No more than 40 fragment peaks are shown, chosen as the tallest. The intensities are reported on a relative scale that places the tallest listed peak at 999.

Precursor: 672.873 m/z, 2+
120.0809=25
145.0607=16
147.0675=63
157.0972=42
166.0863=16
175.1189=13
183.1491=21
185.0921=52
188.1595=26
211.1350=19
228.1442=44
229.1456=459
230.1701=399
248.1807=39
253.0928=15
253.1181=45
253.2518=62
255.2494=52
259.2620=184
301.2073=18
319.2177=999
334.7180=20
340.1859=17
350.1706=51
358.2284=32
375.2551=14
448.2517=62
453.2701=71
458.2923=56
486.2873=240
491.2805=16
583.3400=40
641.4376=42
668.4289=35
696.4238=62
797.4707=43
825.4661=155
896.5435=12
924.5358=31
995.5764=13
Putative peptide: [+229.1629]-AGQPIEVAPSF
Confidence: 99%
Other possibilities: n/a
Modifications: a TMT 6/10/11-plex tag on the N-terminus | Intensity explained: 36% | Protein's organism: Pisum sativum | Observed mass: 1343.731 Da | Termini: one end was not made by the enzyme | Stretches of unproven order: none
Annotated peaks: 166.0863 = y1; 253.1181 = y2; 350.1706 = y3; 301.2073 = b1; 358.2284 = b2; 486.2873 = b3; 583.3400 = b4; 696.4238 = b5; 825.4661 = b6; 924.5358 = b7; 995.5764 = b8; 458.2923 = a3; 668.4289 = a5; 797.4707 = a6; 896.5435 = a7; 340.1859 = internal-PIE; 120.0809 = F immonium; 230.1701 = cleaved tag

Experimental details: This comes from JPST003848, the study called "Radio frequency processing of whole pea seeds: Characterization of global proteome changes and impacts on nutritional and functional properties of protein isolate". This one is from Lathyrus oleraceus subsp. oleraceus. Sample details: material: seed protein isolate. The digesting enzyme was trypsin. Measured on Q Exactive.